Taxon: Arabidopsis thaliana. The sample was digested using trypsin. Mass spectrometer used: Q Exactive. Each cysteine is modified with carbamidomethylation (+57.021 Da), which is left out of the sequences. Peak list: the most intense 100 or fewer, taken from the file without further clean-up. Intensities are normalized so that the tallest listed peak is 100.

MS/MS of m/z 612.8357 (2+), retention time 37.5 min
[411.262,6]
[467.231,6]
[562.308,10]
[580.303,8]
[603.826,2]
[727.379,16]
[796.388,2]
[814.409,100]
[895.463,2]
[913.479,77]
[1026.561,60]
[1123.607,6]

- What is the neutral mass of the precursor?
  Take the m/z, subtract 1.00728, multiply what remains by 2, and you get 1223.657 Da.

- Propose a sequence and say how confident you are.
    TPLVSFLYER, confident, 99%

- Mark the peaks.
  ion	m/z
b4	411.262
y3	467.231
y9²⁺	562.308
y4	580.303
parent-H2O²⁺	603.826
y5	727.379
y6-H2O	796.388
y6	814.409
y7-H2O	895.463
y7	913.479
y8	1026.561
y9	1123.607

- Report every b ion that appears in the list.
  b4.

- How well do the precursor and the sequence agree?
  Referenced to the computed m/z of 612.8348, the error is +1.5 ppm.

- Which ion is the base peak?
  You are looking at y6 at m/z 814.409, which corresponds to the last 6 residues (SFLYER), charge 1+.

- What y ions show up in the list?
  y3, y4, y5, y6, y7, y8 and y9.